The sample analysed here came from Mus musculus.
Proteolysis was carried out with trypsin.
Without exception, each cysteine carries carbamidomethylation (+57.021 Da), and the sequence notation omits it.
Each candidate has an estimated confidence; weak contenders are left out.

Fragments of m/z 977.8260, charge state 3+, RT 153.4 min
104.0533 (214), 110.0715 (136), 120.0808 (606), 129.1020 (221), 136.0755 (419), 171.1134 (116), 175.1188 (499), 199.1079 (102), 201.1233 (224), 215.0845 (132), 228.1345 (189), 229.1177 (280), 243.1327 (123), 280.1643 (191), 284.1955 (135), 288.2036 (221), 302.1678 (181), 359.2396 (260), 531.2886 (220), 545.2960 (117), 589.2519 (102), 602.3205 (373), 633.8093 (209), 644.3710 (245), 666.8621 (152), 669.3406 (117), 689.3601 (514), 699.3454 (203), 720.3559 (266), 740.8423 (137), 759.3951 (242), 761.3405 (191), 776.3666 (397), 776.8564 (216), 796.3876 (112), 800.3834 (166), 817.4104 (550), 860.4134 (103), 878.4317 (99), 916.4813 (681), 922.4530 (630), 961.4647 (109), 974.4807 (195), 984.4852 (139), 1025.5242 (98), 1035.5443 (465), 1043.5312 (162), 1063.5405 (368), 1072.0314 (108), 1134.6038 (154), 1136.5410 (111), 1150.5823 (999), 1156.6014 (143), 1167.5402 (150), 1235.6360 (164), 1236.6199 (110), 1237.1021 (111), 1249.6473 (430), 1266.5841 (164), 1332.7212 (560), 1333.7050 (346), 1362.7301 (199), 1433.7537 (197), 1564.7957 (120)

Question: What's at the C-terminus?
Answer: R (arginine).

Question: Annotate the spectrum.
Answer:
ion	m/z
y1 +R	175.1188
y2 +I	288.2036
y3 +A	359.2396
y5 +GD	531.2886
y6 +A	602.3205
y7 +S	689.3601
y8 +Q	817.4104
y9 +V	916.4813
y10 +F	1063.5405
y11 +S	1150.5823
y12 +V	1249.6473
y13 +L	1362.7301
y14 +A	1433.7537
b7	720.3559
b9 +SA	878.4317
b12 +TMG	1167.5402
b13 +V	1266.5841
y8-NH3	800.3834
y15-NH3(2+)	759.3951
b6-H2O	589.2519
b9-H2O	860.4134
b10-H2O	961.4647
internal LS	201.1233
internal VQ	228.1345
internal VE	229.1177
internal ALV	284.1955
imm. M	104.0533
imm. F	120.0808
imm. Y	136.0755

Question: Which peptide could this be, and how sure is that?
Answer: YGSVEALSATMGVMTALVSFVQSAGDAIR
How sure: almost certain

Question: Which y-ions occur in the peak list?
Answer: y1, y2, y3, y5, y6, y7, y8, y9, y10, y11, y12, y13 and y14.

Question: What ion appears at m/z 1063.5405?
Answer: Identity of m/z 1063.5405: y10 - the last 10 residues (FVQSAGDAIR), charge 1+.